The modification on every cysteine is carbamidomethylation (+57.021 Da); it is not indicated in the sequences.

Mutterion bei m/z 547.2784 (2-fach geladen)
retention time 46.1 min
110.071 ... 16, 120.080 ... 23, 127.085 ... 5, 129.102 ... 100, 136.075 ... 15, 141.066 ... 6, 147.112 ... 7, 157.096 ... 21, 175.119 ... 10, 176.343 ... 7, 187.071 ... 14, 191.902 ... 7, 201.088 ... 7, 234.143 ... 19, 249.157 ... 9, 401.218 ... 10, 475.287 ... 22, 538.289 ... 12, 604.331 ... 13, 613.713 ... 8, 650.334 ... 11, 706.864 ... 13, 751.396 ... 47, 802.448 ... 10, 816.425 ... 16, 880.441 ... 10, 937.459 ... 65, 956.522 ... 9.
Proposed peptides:
1. GVGEFEAGISK	99%
PTMs: none | Molecular formula: C48H76N12O17 | Theoretical neutral mass: 1092.5451 Da | Backbone bonds with an ion: 7 of 10 | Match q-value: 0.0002 | Measured neutral mass: 1092.542 Da | Peptide ends: one end was not made by the enzyme | Residues whose order the peaks leave open: G1-V2, A7-I9
Labelled peaks:
- immonium F, 120.080
- a2, 129.102
- y1, 147.112
- b2, 157.096
- internal GE, 187.071
- internal EA, 201.088
- y2, 234.143
- y5, 475.287
- y6, 604.331
- y7, 751.396
- y8, 880.441
- y9, 937.459

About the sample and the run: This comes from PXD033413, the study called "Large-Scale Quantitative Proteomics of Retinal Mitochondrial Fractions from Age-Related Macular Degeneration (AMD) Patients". Organism: Homo sapiens. Digestion protease: trypsin. MS/MS acquired on Orbitrap Fusion Lumos.